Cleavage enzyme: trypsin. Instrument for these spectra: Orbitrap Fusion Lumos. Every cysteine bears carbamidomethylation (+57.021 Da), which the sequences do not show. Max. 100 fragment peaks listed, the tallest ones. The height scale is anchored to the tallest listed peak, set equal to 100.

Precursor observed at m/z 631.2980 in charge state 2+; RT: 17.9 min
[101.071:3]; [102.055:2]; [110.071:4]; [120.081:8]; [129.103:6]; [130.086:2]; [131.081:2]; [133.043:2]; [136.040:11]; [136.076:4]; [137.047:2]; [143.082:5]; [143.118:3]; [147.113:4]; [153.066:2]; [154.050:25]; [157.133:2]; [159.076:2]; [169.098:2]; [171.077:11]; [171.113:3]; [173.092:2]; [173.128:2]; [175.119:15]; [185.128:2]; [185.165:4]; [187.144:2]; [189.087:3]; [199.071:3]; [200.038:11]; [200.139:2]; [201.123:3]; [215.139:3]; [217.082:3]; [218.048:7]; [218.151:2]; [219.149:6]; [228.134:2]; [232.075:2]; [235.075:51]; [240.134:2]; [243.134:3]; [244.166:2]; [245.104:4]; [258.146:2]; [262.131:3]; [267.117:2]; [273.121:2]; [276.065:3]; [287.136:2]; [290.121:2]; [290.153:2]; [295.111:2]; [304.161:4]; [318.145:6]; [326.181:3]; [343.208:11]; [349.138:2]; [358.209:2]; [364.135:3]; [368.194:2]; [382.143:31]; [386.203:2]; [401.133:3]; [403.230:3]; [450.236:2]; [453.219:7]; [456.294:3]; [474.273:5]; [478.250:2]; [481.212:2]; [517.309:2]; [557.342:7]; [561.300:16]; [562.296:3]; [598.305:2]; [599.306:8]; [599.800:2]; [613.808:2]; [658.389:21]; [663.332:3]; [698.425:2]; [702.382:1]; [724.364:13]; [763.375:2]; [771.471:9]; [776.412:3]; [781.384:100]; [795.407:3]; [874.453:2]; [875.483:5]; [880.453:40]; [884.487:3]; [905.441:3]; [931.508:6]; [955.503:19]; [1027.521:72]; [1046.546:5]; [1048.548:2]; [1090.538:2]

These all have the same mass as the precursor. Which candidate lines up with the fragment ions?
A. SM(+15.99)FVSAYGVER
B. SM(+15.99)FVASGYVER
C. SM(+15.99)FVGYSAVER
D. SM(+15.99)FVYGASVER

Answer: C (SM(+15.99)FVGYSAVER).

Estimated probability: 0.99
Matched peaks:
- 102.055: Imm-E
- 120.081: Imm-F
- 131.081: int. SA-28
- 136.076: Imm-Y
- 143.118: int. AV-28
- 159.076: int. SA
- 171.077: b(2)-64
- 171.113: int. AV
- 175.119: y(1)
- 235.075: b(2)
- 240.134: int. SAV-18
- 258.146: int. SAV
- 267.117: int. M(+15.99)F-28
- 287.136: y(2)-17
- 295.111: int. M(+15.99)F
- 304.161: y(2)
- 318.145: b(3)-64
- 364.135: b(3)-18
- 382.143: b(3)
- 386.203: y(3)-17
- 403.230: y(3)
- 453.219: a(4)
- 474.273: y(4)
- 481.212: b(4)
- 561.300: y(5)
- 724.364: y(6)
- 763.375: y(7)-18
- 781.384: y(7)
- 880.453: y(8)
- 1027.521: y(9)